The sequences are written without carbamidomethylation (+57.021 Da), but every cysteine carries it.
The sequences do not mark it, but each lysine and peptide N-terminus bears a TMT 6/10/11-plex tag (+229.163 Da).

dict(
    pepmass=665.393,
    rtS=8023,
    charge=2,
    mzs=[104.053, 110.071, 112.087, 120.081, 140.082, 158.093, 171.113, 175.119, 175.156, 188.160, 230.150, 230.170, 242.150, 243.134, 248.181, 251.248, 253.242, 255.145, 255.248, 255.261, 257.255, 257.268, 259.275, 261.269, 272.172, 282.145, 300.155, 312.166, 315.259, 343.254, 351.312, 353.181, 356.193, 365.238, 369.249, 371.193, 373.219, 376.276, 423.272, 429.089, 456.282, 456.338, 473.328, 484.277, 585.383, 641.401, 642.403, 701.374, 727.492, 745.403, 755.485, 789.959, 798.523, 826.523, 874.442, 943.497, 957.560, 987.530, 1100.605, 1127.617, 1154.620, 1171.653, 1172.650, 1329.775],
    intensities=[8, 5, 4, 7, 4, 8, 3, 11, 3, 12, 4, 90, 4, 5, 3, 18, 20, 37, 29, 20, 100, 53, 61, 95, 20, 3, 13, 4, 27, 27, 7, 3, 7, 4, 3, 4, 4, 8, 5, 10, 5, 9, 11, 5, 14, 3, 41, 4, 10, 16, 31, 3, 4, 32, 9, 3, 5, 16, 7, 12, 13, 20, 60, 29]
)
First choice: LLEGLAMTPR (99%)
Modified residues: only the fixed ones
Chemical formula: C56[13C]4H105N14[15N]O16S
Calculated monoisotopic mass: 1328.7689 Da
Bond coverage: 9 of 9
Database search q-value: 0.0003
Source protein: Vitellogenin 5 (A0A3Q2GA16)
Measured neutral mass: 1328.771 Da
What each peak is:
ion	m/z
y1	175.119
y2	272.172
y3	373.219
y7	745.403
y8	874.442
y9	987.530
b1	343.254
b2	456.338
b3	585.383
b4	642.403
b5	755.485
b6	826.523
b7	957.560
y1-NH3	158.093
y2-NH3	255.145
y3-NH3	356.193
a1	315.259
a5	727.492
a6	798.523
precursor	1329.775
int(GLA)	242.150
int(LEG-H2O)	282.145
int(LEG)	300.155
int(EGLA)	371.193
imm(M)	104.053
imm(R-NH3)	112.087
whole tag	230.170

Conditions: The sample was obtained from Cyprinodon variegatus. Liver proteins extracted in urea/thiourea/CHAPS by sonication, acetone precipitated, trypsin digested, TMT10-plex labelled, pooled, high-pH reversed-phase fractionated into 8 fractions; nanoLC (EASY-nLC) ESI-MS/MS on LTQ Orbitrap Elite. Experimental condition: run type: fraction series; material: liver; sex: male; TMT mix: 5 ethinyl estradiol 100 ng/L pools and 5 solvent control (DMSO) pools; time: 7 days exposure. Digest: trypsin. MS/MS acquired on LTQ Orbitrap Elite.